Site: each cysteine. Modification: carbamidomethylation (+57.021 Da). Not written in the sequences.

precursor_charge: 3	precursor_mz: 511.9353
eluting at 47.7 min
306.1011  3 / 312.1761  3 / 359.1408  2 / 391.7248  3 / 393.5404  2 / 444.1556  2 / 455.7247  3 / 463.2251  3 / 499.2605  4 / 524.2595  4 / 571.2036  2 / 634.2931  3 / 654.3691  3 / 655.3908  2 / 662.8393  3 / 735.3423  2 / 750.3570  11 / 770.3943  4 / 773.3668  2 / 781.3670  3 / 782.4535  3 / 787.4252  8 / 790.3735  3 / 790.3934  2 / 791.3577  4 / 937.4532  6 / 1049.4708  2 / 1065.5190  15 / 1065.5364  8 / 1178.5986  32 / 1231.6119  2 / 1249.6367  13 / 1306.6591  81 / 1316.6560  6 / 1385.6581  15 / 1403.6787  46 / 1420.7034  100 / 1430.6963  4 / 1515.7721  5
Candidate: INGALQFRPCTEK - 0.99
Modified residues: only the fixed ones | Elemental formula: C66H108N20O20S | Precursor mass error: +4.6 ppm | Share of listed intensity explained: 74% | Backbone bonds with an ion: 8 of 12 | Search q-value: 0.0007 | Order not fixed by the main ion series: P9-K13
Ion assignments:
306.1011  3 (?) / 312.1761  3 (?) / 359.1408  2 (int(PCT)) / 391.7248  3 (?) / 393.5404  2 (?) / 444.1556  2 (?) / 455.7247  3 (?) / 463.2251  3 (?) / 499.2605  4 (?) / 524.2595  4 (y8-H2O(2+)) / 571.2036  2 (?) / 634.2931  3 (y5) / 654.3691  3 (?) / 655.3908  2 (?) / 662.8393  3 (?) / 735.3423  2 (?) / 750.3570  11 (?) / 770.3943  4 (?) / 773.3668  2 (y6-NH3) / 781.3670  3 (?) / 782.4535  3 (?) / 787.4252  8 (?) / 790.3735  3 (?) / 790.3934  2 (y6) / 791.3577  4 (?) / 937.4532  6 (y7) / 1049.4708  2 (?) / 1065.5190  15 (y8) / 1065.5364  8 (?) / 1178.5986  32 (y9) / 1231.6119  2 (y10-H2O) / 1249.6367  13 (y10) / 1306.6591  81 (y11) / 1316.6560  6 (?) / 1385.6581  15 (?) / 1403.6787  46 (y12-NH3) / 1420.7034  100 (y12) / 1430.6963  4 (?) / 1515.7721  5 (?)

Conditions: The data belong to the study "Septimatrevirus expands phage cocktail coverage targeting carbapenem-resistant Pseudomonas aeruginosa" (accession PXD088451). Septimatrevirus and Pbunavirus phages were isolated and characterized for host range against carbapenem-resistant Pseudomonas aeruginosa, cytotoxicity and cocktail stability. Proteomics was used to characterize a purified phage preparation (virion proteins); a single run is deposited. The proteins were cleaved with trypsin. Note that the instrument was timsTOF HT.